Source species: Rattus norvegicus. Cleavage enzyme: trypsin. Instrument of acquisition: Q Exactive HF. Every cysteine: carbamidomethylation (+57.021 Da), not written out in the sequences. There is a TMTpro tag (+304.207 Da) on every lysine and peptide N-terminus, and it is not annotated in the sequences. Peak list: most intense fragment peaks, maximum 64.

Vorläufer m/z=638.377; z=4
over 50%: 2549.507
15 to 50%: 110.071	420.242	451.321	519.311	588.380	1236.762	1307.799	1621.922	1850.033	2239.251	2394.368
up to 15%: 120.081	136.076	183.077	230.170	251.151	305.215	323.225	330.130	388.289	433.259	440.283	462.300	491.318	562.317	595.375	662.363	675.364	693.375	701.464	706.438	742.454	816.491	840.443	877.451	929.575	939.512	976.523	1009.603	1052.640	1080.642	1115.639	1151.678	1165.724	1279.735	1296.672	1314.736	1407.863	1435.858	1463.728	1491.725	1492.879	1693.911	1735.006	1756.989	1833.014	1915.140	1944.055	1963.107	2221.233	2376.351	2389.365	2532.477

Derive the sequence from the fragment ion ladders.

The precursor is at m/z 638.377, its charge is 4+, and its neutral mass is 2549.479 Da.

y ladder (C-terminus first), start = water + proton (19.018):
y1 451.321: +432.303 = K(+304.21)
y2 588.380: +137.059 = H
y3 701.464: +113.084 = L/I
y4 816.491: +115.027 = D
y5 929.575: +113.084 = L/I
y? 1115.639: +186.064 = tentatively W, or A + D, or E + G, order unknown
y? 1314.736: +199.097 = tentatively A + Q, order unknown
From the last y ion up to MH+: 1235.75 = an open gap

The b ladder begins at 1.007 (a proton) and is read from the N-terminus:
b? 1052.640: +1051.633 = an open gap
b? 1165.724: +113.084 = L/I
b? 1236.762: +71.038 = A
b? 1307.799: +71.037 = A
b? 1435.858: +128.059 = Q
b? 1492.879: +57.021 = G
b? 1621.922: +129.043 = E
b? 1735.006: +113.084 = L/I
b? 1850.033: +115.027 = D
b? 1963.107: +113.074 = L/I
What remains between the final b ion and the whole peptide (MH+, less water)? 569.37 = tentatively H + K(+304.21), order unknown

Putting the steps together: [1051.633 Da]LAAQGELDLHK. This is not a full sequence. L is written for L/I.

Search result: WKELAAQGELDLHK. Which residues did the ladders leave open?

1051.633 Da is (tmtpro)-WK(tmtpro)E, whose residues add up to 1051.631.
The whole peptide comes to 2549.479 Da, against 2549.479 measured.

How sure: 99%
Peak labels: immonium H 110.071 | int. LH 251.151 | tag ion 305.215 | y1 451.321 | b2 2+ 462.300 | y2 588.380 | y3 701.464 | y4 816.491 | y5 929.575 | b3 1052.640 | y7 1115.639 | b4 1165.724 | b5 1236.762 | b6 1307.799 | y9 1314.736 | a7 1407.863 | b7 1435.858 | b8 1492.879 | b9 1621.922 | b10 1735.006 | b11-NH3 1833.014 | b11 1850.033 | b12 1963.107